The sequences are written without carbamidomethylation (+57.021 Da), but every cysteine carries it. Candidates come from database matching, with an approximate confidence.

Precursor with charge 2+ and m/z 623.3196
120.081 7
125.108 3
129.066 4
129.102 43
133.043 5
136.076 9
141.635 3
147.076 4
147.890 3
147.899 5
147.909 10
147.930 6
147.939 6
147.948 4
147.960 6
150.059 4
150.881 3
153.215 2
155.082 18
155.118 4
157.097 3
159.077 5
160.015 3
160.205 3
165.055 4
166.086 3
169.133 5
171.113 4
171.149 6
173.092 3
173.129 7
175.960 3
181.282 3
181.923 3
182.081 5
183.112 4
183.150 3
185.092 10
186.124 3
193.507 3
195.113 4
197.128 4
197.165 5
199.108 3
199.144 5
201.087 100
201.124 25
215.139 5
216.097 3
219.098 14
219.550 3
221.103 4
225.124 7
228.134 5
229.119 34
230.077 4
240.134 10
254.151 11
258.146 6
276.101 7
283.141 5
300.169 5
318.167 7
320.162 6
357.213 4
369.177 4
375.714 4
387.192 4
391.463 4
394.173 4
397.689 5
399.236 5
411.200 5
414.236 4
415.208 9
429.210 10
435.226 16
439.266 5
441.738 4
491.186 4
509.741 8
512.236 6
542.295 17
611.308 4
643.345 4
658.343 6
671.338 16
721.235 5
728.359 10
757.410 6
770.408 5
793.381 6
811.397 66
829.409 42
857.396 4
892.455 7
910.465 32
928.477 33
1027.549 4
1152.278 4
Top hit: NGKELEGTVVEA 99%
Chemical formula: C52H88N14O21
Monoisotopic mass: 1244.6248 Da
Share of listed intensity explained: 55%
Bond coverage: 8 of 11
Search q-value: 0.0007
Protein match: RRM domain-containing protein (hrpr-1, Q9NLD1)
Protein positions: 431-442
Neutral mass: 1244.625 Da
Termini: one end was not made by the enzyme
Assignments:
y2	219.098
y3	318.167
b3	300.169
b4	429.210
b5	542.295
b6	671.338
b7	728.359
b8	829.409
b8 2+	415.208
b9	928.477
b10	1027.549
y2-H2O	201.087
b3-NH3	283.141
b4-H2O	411.200
b8-H2O	811.397
b9-H2O	910.465
a6	643.345
internal-GT	159.077
internal-VV-CO	171.149
internal-TV-CO	173.129
internal-TV-H2O	183.112
internal-GK	186.124
internal-VV	199.144
internal-TV	201.124
internal-VE	229.119
internal-KE-H2O	240.134
internal-KE	258.146
internal-GTVV	357.213
internal-EGTV	387.192

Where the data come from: The biological material was derived from Caenorhabditis elegans. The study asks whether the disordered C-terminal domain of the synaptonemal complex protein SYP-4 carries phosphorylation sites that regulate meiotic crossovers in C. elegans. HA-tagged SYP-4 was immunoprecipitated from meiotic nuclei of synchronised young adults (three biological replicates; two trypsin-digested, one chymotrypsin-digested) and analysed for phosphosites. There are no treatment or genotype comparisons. Meiotic nuclei isolated from young adults; anti-HA immunoprecipitation of SYP-4::HA, SDS-PAGE, in-gel trypsin or chymotrypsin digestion; nanoLC C18 (HSS T3) coupled to Orbitrap Fusion Lumos, positive mode, data-dependent MS/MS; Mascot search with phospho (STY). Sample conditions: strain: syp-4::ha(ie29); gfp::cosa-1(meIs8); genotype: HA-tagged SYP-4, GFP-tagged COSA-1; material: meiotic nuclei from germline; time: young adult (48 hours after L1); medium: peptone-enriched nematode growth medium with E. coli OP50; treatment: bait: anti-HA antibody (SYP-4::HA); extract: anti-HA immunoprecipitation, in-gel digestion. Protein digestion was performed with chymotrypsin.